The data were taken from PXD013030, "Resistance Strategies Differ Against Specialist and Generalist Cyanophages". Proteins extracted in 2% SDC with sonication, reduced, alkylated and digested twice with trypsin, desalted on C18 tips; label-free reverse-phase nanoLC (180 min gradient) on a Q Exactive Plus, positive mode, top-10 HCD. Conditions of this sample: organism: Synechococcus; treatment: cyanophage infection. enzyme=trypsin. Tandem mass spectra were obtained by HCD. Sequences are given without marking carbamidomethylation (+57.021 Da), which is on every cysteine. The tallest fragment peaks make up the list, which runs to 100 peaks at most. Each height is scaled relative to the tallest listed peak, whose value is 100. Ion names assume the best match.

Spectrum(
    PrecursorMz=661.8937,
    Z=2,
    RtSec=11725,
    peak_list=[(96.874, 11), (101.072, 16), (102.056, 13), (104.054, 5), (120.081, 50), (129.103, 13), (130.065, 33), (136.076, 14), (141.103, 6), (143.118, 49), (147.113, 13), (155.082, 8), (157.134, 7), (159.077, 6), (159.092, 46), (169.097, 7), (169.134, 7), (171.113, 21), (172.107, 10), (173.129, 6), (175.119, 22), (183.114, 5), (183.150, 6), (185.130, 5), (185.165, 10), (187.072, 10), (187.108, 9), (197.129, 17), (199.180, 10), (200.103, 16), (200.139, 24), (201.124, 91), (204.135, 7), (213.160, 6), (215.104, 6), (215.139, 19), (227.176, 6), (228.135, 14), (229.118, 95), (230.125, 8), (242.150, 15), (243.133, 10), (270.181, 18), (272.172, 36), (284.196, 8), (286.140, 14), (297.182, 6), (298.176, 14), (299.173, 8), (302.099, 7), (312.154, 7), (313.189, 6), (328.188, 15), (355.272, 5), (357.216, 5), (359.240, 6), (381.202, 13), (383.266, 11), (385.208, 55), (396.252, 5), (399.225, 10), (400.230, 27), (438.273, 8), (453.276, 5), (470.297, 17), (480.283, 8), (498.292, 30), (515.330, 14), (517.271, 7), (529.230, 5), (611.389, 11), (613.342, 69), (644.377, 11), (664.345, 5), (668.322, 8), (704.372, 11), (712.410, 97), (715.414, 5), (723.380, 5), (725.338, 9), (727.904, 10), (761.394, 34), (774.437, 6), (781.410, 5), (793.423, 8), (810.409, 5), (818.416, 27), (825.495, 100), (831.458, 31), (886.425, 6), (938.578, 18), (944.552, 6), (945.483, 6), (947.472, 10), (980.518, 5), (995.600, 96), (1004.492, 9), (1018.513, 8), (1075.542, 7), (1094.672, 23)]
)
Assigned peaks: imm. Q at 101.072, int GL-CO at 143.118, int GL at 171.113, y(1) at 175.119, int IV-CO at 185.165, int LL-CO at 199.180, int VQ-CO at 200.139, a(2) at 201.124, int IV at 213.160, int LL at 227.176, int VQ at 228.135, b(2) at 229.118, int IVG at 270.181, y(2) at 272.172, int GLL at 284.196, int VNV at 313.189, b(3) at 328.188, a(4) at 357.216, int IVGL at 383.266, b(4) at 385.208, y(3) at 400.230, a(5) at 470.297, b(5)-H2O at 480.283, b(5) at 498.292, y(5) at 613.342, y(6) at 712.410, y(7) at 825.495, y(8) at 938.578, y(9) at 995.600, y(10) at 1094.672
Matches:
* DIVGLLVNVQPR 99%
Modified residues: none
Elemental formula: C59H103N17O17
Precursor error: +0.8 ppm
Matched intensity: 56%
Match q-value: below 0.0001
Neutral mass: 1321.773 Da
Stretches of unproven order: D1-I2, N8-V9